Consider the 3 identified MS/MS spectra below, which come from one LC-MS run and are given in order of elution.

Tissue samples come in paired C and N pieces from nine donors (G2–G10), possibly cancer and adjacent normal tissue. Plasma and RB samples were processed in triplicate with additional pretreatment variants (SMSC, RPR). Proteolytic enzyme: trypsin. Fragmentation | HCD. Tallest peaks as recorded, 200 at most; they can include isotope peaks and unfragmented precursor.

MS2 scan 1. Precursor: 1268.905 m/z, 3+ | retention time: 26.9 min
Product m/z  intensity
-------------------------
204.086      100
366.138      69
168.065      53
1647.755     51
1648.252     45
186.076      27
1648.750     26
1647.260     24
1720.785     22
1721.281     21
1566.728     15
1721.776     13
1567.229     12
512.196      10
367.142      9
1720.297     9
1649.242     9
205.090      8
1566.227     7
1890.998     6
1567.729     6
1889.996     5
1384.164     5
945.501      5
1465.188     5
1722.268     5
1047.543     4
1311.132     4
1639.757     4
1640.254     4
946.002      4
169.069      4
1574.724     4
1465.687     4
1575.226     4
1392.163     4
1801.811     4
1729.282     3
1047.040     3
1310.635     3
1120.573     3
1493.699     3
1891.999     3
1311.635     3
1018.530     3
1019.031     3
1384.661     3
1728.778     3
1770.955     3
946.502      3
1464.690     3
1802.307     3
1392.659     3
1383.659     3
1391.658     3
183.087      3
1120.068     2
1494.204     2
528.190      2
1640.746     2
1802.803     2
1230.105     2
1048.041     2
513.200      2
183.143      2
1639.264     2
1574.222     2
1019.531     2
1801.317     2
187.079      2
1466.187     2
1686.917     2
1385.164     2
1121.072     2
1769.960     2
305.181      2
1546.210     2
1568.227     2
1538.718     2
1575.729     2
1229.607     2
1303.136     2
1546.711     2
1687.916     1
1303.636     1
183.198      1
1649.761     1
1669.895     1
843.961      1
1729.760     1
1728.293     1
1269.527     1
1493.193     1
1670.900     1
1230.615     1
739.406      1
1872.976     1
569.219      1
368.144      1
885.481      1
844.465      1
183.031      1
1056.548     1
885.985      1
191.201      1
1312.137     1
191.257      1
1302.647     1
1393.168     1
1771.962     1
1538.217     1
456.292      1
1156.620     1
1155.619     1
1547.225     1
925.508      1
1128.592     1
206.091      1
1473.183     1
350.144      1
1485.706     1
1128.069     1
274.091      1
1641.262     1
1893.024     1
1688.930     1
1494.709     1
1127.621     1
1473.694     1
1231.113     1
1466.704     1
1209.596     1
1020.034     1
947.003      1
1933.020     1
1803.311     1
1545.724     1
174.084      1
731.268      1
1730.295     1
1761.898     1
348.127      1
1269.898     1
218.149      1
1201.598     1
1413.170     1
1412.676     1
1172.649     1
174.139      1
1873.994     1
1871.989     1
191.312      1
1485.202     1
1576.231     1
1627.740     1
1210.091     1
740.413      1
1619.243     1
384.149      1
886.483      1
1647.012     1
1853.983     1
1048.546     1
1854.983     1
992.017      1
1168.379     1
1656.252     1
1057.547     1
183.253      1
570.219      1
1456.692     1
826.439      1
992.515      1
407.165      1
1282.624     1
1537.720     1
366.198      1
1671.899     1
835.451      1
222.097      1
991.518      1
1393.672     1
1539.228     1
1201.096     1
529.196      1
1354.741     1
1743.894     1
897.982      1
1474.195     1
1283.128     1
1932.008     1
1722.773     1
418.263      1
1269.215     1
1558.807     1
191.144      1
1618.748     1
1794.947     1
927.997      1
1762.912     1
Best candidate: VTVRPGESVMVNISAK plus an N-glycan near 2118 Da; its composition is open (0.90)
Marked peaks: 168.065 = HexNAc-2H2O; 169.069 = HexNAc-2H2O isotope; 186.076 = HexNAc-H2O; 187.079 = HexNAc-H2O isotope; 204.086 = HexNAc; 205.090 = HexNAc isotope; 206.091 = HexNAc 2nd isotope; 305.181 = y(3); 366.138 = HexHexNAc; 367.142 = HexHexNAc isotope; 368.144 = HexHexNAc 2nd isotope; 512.196 = HexHexNAcFuc; 513.200 = HexHexNAcFuc isotope; 528.190 = Hex2HexNAc; 529.196 = Hex2HexNAc isotope; 739.406 = b(7); 740.413 = b(7) isotope; 843.961 = Y0 2+; 844.465 = Y0 2+ isotope; 945.501 = Y1 2+; 946.002 = Y1 2+ isotope; 946.502 = Y1 2+ 2nd isotope; 947.003 = Y1 2+ 3rd isotope; 1018.530 = Y1+Fuc 2+; 1019.031 = Y1+Fuc 2+ isotope; 1019.531 = Y1+Fuc 2+ 2nd isotope; 1020.034 = Y1+Fuc 2+ 3rd isotope; 1047.040 = Y2 2+; 1047.543 = Y2 2+ isotope; 1048.041 = Y2 2+ 2nd isotope; 1048.546 = Y2 2+ 3rd isotope; 1056.548 = b(10); 1057.547 = b(10) isotope; 1120.068 = Y2+Fuc 2+; 1120.573 = Y2+Fuc 2+ isotope; 1121.072 = Y2+Fuc 2+ 2nd isotope; 1686.917 = Y0; 1687.916 = Y0 isotope; 1688.930 = Y0 2nd isotope; 1889.996 = Y1; 1890.998 = Y1 isotope; 1891.999 = Y1 2nd isotope

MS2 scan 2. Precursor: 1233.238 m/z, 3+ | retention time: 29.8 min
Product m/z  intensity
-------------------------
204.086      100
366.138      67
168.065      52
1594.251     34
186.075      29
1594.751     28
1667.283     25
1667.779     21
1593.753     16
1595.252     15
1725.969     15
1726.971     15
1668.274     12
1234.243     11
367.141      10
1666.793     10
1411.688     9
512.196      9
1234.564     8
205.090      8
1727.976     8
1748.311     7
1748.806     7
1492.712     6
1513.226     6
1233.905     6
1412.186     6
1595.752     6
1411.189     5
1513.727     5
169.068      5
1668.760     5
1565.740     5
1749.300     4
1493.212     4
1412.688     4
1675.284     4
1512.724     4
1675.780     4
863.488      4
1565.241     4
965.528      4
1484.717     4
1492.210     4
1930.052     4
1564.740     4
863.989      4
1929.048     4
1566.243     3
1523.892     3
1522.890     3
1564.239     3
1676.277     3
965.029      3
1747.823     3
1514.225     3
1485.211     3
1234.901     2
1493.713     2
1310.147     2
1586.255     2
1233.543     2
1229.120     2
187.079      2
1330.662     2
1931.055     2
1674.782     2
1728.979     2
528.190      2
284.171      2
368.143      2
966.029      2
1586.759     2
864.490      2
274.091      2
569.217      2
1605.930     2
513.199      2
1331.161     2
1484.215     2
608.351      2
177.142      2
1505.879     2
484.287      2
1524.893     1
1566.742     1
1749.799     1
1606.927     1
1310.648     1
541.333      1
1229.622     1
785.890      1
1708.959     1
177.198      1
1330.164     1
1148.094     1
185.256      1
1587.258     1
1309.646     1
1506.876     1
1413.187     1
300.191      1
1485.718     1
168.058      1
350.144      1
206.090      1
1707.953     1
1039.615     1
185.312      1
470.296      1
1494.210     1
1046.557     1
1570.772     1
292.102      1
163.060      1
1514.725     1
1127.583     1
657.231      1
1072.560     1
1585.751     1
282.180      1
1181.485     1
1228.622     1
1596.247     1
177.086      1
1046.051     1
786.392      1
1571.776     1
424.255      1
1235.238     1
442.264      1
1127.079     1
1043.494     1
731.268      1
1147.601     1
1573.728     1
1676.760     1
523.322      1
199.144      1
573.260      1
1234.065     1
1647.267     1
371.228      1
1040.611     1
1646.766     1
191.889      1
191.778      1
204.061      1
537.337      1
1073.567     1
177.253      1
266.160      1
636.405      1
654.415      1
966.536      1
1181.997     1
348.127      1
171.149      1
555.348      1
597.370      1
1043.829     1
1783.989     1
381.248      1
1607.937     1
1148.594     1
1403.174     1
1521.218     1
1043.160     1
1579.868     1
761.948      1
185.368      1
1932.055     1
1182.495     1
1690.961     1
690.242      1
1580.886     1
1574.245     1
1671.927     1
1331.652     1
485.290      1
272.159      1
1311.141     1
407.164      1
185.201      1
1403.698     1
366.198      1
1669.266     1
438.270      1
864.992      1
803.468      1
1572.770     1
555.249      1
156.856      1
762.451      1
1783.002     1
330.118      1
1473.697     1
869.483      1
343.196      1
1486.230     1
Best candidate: VVTVAALGTNISIHK plus an N-glycan near 2175 Da; its composition is open (0.90)
Marked peaks: 168.065 = HexNAc-2H2O; 169.068 = HexNAc-2H2O isotope; 186.075 = HexNAc-H2O; 187.079 = HexNAc-H2O isotope; 204.086 = HexNAc; 205.090 = HexNAc isotope; 266.160 = y(2)-H2O; 272.159 = int. TVA; 284.171 = y(2); 300.191 = b(3); 343.196 = int. TVAA; 366.138 = HexHexNAc; 367.141 = HexHexNAc isotope; 368.143 = HexHexNAc 2nd isotope; 371.228 = int. VTVA; 470.296 = b(5); 484.287 = y(4); 485.290 = y(4) isotope; 512.196 = HexHexNAcFuc; 513.199 = HexHexNAcFuc isotope; 528.190 = Hex2HexNAc; 541.333 = b(6); 863.488 = Y1 2+; 863.989 = Y1 2+ isotope; 864.490 = Y1 2+ 2nd isotope; 864.992 = Y1 2+ 3rd isotope; 965.029 = Y2 2+; 965.528 = Y2 2+ isotope; 966.029 = Y2 2+ 2nd isotope; 966.536 = Y2 2+ 3rd isotope; 1039.615 = b(11); 1040.611 = b(11) isotope; 1522.890 = Y0; 1523.892 = Y0 isotope; 1524.893 = Y0 2nd isotope; 1725.969 = Y1; 1726.971 = Y1 isotope; 1727.976 = Y1 2nd isotope; 1728.979 = Y1 3rd isotope; 1929.048 = Y2; 1930.052 = Y2 isotope; 1931.055 = Y2 2nd isotope; 1932.055 = Y2 3rd isotope

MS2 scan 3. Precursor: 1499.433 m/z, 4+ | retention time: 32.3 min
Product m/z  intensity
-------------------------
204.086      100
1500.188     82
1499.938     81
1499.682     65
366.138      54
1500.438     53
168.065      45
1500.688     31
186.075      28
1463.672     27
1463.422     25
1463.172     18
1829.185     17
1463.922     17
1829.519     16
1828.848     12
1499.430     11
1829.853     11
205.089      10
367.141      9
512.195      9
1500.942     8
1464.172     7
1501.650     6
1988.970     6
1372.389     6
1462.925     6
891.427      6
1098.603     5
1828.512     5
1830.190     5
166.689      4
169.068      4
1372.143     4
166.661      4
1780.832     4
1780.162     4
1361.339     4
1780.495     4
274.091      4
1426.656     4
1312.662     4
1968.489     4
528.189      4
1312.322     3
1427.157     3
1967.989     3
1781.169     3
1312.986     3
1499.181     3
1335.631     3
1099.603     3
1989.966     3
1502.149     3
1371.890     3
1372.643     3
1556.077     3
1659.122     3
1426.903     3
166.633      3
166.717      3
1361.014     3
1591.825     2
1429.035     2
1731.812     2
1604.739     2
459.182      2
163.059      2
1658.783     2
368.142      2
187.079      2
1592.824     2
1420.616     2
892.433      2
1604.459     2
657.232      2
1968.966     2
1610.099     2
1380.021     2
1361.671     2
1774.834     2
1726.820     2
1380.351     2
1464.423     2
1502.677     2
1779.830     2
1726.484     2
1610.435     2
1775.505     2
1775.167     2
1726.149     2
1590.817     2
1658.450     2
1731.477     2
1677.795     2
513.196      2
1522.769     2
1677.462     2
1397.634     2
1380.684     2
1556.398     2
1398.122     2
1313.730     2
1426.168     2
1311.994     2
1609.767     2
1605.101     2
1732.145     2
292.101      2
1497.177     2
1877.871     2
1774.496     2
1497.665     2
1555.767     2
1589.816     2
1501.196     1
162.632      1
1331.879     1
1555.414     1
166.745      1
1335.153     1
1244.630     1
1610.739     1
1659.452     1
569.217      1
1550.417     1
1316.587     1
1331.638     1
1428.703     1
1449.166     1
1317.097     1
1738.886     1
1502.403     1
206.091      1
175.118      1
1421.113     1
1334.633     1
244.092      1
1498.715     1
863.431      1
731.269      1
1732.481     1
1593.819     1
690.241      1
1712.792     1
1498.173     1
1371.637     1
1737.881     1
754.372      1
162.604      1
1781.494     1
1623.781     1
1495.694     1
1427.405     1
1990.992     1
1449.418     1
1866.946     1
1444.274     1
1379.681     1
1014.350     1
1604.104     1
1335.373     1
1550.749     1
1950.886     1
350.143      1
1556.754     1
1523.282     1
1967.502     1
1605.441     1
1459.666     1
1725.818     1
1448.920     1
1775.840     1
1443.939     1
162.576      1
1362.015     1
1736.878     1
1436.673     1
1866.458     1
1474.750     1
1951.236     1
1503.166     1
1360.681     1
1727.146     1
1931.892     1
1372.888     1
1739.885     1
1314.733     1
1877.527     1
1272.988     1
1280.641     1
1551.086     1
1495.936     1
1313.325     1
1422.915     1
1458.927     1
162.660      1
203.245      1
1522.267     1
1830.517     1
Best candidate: DQNTPVVHPPPTPGSC(+57.02)GHGGVVN(+2262.81)ISKPSVVQLNWR selected as M+1 (0.90)
Mods: carbamidomethylation on C16 and an N-glycan of composition HexNAc5Hex5Fuc1NeuAc1 on N23; Chemical formula: C250H398N56O111S; Bond coverage: 7 of 34; Order not shown by the fragments: D1-Q2, N3-T4, P5-V7, P9-I24, S25-K26, P27-W34
Marked peaks: 168.065 = HexNAc-2H2O; 169.068 = HexNAc-2H2O isotope; 175.118 = y(1); 186.075 = HexNAc-H2O; 187.079 = HexNAc-H2O isotope; 204.086 = HexNAc; 205.089 = HexNAc isotope; 206.091 = HexNAc 2nd isotope; 244.092 = b(2); 274.091 = NeuAc-H2O; 292.101 = NeuAc; 366.138 = HexHexNAc; 367.141 = HexHexNAc isotope; 368.142 = HexHexNAc 2nd isotope; 459.182 = b(4); 512.195 = HexHexNAcFuc; 513.196 = HexHexNAcFuc isotope; 528.189 = Hex2HexNAc; 657.232 = HexHexNAcNeuAc; 754.372 = b(7); 863.431 = a(8); 891.427 = b(8); 892.433 = b(8) isotope; 1098.603 = y(9); 1099.603 = y(9) isotope; 1311.994 = Y1 3+; 1312.322 = Y1 3+ isotope; 1312.662 = Y1 3+ 2nd isotope; 1312.986 = Y1 3+ 3rd isotope; 1313.730 = y(11); 1314.733 = y(11) isotope; 1379.681 = Y2 3+; 1380.021 = Y2 3+ isotope; 1380.351 = Y2 3+ 2nd isotope; 1380.684 = Y2 3+ 3rd isotope; 1499.181 = parent 4+; 1499.430 = parent 4+ isotope; 1499.682 = parent 4+ 2nd isotope; 1499.938 = parent 4+ 3rd isotope